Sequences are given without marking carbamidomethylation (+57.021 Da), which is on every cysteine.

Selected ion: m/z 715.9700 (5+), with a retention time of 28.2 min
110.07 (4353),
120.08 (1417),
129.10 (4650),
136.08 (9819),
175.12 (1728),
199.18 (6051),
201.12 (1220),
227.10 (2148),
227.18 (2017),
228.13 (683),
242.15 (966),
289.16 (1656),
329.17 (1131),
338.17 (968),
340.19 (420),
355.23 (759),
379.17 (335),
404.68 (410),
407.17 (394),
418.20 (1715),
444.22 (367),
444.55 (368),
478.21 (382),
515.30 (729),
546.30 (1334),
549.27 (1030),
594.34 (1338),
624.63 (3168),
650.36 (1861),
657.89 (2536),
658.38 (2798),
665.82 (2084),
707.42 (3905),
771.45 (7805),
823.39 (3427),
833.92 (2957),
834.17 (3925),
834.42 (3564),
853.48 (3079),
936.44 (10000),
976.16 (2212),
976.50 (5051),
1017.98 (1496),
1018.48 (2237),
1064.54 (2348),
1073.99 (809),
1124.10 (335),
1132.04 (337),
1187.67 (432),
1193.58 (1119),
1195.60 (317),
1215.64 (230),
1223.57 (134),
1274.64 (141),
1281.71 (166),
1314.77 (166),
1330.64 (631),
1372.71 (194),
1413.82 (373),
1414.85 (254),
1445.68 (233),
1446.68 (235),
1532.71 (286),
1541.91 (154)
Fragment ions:
936.44: y15^2
136.08: immonium Y
771.45: b14^2
199.18: a2
976.50: y24^3 isotope
110.07: immonium H
707.42: b13^2
823.39: y13^2
624.63: y15^3
658.38: b12^2 isotope
657.89: b12^2
1064.54: y8
1018.48: y16^2 isotope
976.16: y24^3
227.10: int(PE)
665.82: y10^2
227.18: b2
650.36: b6
175.12: y1
418.20: y3
289.16: y2
1017.98: y16^2
120.08: immonium F
546.30: y4
201.12: int(LS)
329.17: y5-18^2
1193.58: y9
549.27: y13^3
338.17: y5^2
242.15: int(LQ)
355.23: b3
228.13: int(VQ)
1330.64: y10
340.19: int(PEL)
1413.82: b13
444.55: y10^3 isotope
444.22: y10^3
1314.77: b12
Peptide call: LLQSAHPVRVNVVQYPELSDHEFIEEKENR (almost certain, 99%)
PTMs: none
Molecular formula: C158H247N45O50
Calculated monoisotopic mass: 3574.8168 Da
Precursor mass error: -0.9 ppm
Backbone bonds with an ion: 16 of 29
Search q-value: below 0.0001
From protein: Anaphase-promoting complex subunit 1 (ANAPC1, Q9H1A4)
Residues whose order the peaks leave open: S4-H6, P7-V12, P16-E17, L18-D20, F23-E25

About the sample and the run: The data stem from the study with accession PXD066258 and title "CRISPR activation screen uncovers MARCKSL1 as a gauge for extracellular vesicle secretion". The material is from Homo sapiens. The digestion used trypsin. Fragmentation: HCD.